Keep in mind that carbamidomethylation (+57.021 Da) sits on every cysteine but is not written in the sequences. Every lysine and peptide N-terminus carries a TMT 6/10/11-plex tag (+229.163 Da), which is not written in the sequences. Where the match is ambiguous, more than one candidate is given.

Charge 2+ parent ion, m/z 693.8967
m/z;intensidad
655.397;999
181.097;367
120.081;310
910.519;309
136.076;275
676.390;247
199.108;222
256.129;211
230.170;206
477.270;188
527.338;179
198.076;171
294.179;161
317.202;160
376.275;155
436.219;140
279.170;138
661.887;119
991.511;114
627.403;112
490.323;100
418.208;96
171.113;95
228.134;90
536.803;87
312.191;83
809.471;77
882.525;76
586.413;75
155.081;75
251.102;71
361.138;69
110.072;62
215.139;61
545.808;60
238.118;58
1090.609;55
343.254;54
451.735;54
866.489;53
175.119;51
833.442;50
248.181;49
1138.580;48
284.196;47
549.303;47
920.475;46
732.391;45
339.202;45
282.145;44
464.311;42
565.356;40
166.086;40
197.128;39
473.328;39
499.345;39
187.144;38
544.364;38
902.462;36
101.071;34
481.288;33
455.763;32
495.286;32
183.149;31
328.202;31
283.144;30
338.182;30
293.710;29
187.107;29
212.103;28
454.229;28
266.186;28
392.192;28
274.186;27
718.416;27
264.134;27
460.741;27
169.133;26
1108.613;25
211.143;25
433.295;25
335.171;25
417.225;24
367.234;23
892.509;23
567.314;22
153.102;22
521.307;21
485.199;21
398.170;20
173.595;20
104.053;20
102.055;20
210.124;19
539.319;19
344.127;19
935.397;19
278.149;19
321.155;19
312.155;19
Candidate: SPLQPGTPTIF, probability 99%
Modified residues: only the fixed ones; Elemental formula: C62[13C]4H104N13[15N]O18; Mass error: +2.2 ppm; Share of listed intensity explained: 45%; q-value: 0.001; Protein's organism: Oceanidesulfovibrio marinus; Neutral mass: 1385.779 Da; Termini: one end was not made by the enzyme; Residues whose order the peaks leave open: P2-L3, P5-G6, P8-T9
Identified fragments: 101.071 -> Imm-Q; 120.081 -> Imm-F; 166.086 -> y_1; 230.170 -> tag ion; 238.118 -> int PGT-H2O; 256.129 -> int PGT; 279.170 -> y_2; 294.179 -> int PTI-H2O; 312.191 -> int PTI; 317.202 -> b_1; 339.202 -> int PLQ; 454.229 -> int PGTPT; 477.270 -> y_4; 499.345 -> a_3; 527.338 -> b_3; 567.314 -> int PGTPTI; 627.403 -> a_4; 655.397 -> b_4; 732.391 -> y_7; 809.471 -> b_6; 882.525 -> a_7; 892.509 -> b_7-H2O; 910.519 -> b_7; 1090.609 -> b_9-H2O; 1108.613 -> b_9

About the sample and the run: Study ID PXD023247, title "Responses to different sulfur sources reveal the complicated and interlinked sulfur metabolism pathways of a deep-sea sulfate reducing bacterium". The specimen is from Oceanidesulfovibrio marinus. Conditions of this sample: run type: fraction series; strain: CS1; material: cells. Digestion: trypsin. Spectra were acquired by HCD fragmentation; the instrument was Q Exactive Plus.